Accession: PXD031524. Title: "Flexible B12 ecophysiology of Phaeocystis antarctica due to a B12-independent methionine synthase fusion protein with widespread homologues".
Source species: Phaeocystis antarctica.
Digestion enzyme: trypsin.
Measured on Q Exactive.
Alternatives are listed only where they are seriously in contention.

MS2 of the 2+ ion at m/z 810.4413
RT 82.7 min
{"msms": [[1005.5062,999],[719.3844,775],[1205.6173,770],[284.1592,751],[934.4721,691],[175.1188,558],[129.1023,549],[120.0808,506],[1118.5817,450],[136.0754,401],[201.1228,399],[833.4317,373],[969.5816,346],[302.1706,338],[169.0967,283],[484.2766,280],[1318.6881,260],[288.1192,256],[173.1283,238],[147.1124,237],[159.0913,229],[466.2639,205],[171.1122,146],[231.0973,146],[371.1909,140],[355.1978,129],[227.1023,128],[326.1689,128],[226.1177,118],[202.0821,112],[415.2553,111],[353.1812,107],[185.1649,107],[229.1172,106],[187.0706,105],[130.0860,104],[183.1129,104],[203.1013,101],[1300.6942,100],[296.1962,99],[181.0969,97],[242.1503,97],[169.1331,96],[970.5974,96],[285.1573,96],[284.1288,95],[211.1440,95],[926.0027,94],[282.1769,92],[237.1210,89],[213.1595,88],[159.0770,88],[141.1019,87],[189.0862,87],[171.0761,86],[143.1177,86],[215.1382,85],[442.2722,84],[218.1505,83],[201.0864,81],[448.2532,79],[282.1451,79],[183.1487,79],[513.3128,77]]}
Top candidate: STILSIATNPTGFAAR, confident
Elemental formula: C71H118N20O23; Calculated mass: 1618.8679 Da; Precursor error: +0.1 ppm; Bonds covered: 9 of 15; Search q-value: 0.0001; From protein: Dynactin subunit 6 (PANT1444_LOCUS11543, A0A7S0EPL1); Position in protein: 119-134; Observed mass: 1618.868 Da; Residues whose order the peaks leave open: S1-T2, P10-A15
Peak assignments: 1005.5062 -> y10, 719.3844 -> y7, 1205.6173 -> y12, 284.1592 -> b3-H2O, 934.4721 -> y9, 175.1188 -> y1, 120.0808 -> Imm-F, 1118.5817 -> y11, 201.1228 -> internal LS, 833.4317 -> y8, 302.1706 -> b3, 484.2766 -> b5-H2O, 1318.6881 -> y13, 173.1283 -> internal LS-CO, 415.2553 -> b4, 183.1129 -> internal LS-H2O, 1300.6942 -> y13-H2O, 159.0770 -> internal TG, 189.0862 -> b2, 171.0761 -> b2-H2O, 215.1382 -> internal TI